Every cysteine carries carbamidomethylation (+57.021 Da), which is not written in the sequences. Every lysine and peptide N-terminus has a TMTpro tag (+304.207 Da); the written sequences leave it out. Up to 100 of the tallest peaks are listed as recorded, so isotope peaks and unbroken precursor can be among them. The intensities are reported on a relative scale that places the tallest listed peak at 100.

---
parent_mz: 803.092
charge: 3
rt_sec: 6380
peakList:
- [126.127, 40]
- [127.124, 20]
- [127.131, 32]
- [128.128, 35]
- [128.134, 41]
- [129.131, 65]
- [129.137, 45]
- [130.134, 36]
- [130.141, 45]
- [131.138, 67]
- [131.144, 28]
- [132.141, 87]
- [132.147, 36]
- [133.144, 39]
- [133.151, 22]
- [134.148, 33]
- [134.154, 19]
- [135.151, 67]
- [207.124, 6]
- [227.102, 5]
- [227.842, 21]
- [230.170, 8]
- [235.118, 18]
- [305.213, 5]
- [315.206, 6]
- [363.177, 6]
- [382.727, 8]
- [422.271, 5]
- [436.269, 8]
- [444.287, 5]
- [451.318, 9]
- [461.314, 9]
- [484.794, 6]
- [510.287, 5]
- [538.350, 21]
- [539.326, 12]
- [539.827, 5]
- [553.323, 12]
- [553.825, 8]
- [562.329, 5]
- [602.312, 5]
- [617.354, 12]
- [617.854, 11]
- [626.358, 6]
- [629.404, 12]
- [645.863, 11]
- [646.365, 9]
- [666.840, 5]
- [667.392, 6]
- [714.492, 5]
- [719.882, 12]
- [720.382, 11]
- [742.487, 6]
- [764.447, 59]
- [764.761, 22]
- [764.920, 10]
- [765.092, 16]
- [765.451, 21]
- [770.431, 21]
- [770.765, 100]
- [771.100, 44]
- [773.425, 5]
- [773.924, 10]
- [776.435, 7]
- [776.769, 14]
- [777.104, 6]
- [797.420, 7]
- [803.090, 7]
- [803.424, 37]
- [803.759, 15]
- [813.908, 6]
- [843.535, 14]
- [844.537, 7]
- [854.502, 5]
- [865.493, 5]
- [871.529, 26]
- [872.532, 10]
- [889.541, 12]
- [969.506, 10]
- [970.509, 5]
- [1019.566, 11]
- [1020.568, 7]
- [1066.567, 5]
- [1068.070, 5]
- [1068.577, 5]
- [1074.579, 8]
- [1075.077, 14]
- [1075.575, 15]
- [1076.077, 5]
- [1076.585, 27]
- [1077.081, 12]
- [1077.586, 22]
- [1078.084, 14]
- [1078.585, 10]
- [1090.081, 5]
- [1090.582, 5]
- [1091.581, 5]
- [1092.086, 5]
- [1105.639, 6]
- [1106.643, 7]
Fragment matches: tag reporter = 132.14; tag reporter = 131.14; tag reporter = 135.15; tag reporter = 129.13; y4 = 764.45; tag reporter = 129.14; tag reporter = 130.14; tag reporter = 128.13; tag reporter = 126.13; tag reporter = 133.14; tag reporter = 130.13; tag reporter = 132.15; tag reporter = 128.13; tag reporter = 134.15; tag reporter = 127.13; tag reporter = 131.14; y8 = 1076.59; b5-98 = 871.53; y8 iso1 = 1077.59; tag reporter = 133.15; precursor-98^3 = 770.43; y2 = 538.35; tag reporter = 127.12; tag reporter = 134.15; PH internal = 235.12; b7-98^2 = 553.32; y11^2 = 719.88; b3-98 = 629.40; b8-98^2 = 617.35; y7 = 1019.57; b8-98^2 iso1 = 617.85; y11^2 iso1 = 720.38; b9-98^2 = 645.86; y8 iso2 = 1078.59; b5 = 969.51; b5-98 iso1 = 872.53; b12-98^2 iso1 = 773.92; y1 = 451.32; b9-98^2 iso1 = 646.37; b1 = 461.31; y4^2 = 382.73; b7-98^2 iso1 = 553.83; b5-98^2 = 436.27; y7 iso1 = 1020.57; precursor^3 = 803.09; b7-98 iso1 = 1106.64; precursor-17^3 = 797.42; PH-28 internal = 207.12; PHQ internal = 363.18; b7-98 = 1105.64; b4-98 = 742.49; b3-98^2 = 315.21; y3 = 667.39; b6-98^2 = 484.79; b12-98^2 = 773.43; b5 iso1 = 970.51; y5 = 865.49; b6 = 1066.57; EP internal = 227.10; tag ion = 305.21; y7^2 = 510.29; b7^2 = 602.31
Peptide matches:
1. RVS(+79.97)LEPHQGPGTPESK: 0.99
Chemical formula: C89[13C]14H170N25[15N]4O34P
Theoretical neutral mass: 2406.2554 Da
Intensity explained: 71%
Protein's organism: Homo sapiens
Measured neutral mass: 2406.254 Da
Order not shown by the fragments: V2-E5, P10-G11

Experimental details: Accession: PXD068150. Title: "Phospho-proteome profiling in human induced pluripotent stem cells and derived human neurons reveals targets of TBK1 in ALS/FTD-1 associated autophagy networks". The sample under study is from Homo sapiens. Conditions of this sample: method: TMTpro 18-plex, Orbitrap HCD MS2. The sample was digested using trypsin. Note that fragmentation was by HCD.